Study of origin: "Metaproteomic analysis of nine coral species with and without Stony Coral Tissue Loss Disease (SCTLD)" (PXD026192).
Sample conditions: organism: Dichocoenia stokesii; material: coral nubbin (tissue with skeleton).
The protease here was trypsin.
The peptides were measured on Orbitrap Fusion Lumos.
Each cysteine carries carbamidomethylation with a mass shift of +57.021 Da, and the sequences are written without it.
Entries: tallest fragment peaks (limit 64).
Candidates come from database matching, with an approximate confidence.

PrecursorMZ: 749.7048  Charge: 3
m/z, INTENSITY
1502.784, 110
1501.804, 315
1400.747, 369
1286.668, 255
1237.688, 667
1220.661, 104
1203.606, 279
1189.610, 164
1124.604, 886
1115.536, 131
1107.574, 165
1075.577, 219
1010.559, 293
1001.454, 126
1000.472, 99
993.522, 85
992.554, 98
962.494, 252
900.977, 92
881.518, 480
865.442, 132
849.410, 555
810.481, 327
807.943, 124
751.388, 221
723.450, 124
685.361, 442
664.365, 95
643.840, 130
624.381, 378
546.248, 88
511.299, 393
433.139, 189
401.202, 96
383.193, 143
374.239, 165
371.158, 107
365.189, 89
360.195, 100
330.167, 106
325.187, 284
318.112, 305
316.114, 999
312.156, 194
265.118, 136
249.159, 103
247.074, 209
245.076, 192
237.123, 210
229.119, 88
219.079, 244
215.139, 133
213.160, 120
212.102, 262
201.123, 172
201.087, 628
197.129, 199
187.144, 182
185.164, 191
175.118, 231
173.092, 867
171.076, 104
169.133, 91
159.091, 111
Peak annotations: 316.114 (b3), 1124.604 (y10), 173.092 (a2), 1237.688 (y11), 201.087 (b2), 881.518 (y8), 511.299 (y4), 624.381 (y5), 1400.747 (y12), 810.481 (y7), 1501.804 (y13), 318.112 (internal DMA), 1010.559 (y9), 219.079 (internal DM-CO), 237.123 (internal TY-CO), 247.074 (internal DM), 197.129 (internal LT-H2O), 312.156 (internal N[Deamidated]LT-H2O), 245.076 (internal ED), 185.164 (internal VL-CO), 433.139 (internal DMAN[Deamidated]), 187.144 (internal LT-CO), 201.123 (internal N[Deamidated]L-CO), 1107.574 (y10-NH3), 374.239 (y3), 265.118 (internal TY), 215.139 (internal LT), 723.450 (y6), 807.943 (y14++), 213.160 (internal VL), 330.167 (internal N[Deamidated]LT), 1220.661 (y11-NH3), 992.554 (y9-H2O), 401.202 (internal AN[Deamidated]LT), 900.977 (y16++), 229.119 (internal N[Deamidated]L)
Candidate sequences:
  AEDMAN[Deamidated]LTYLNEASVLHNLK 98%
Chemical formula: C97H155N25O34S; Precursor error: +1.6 ppm; Observed mass: 2246.093 Da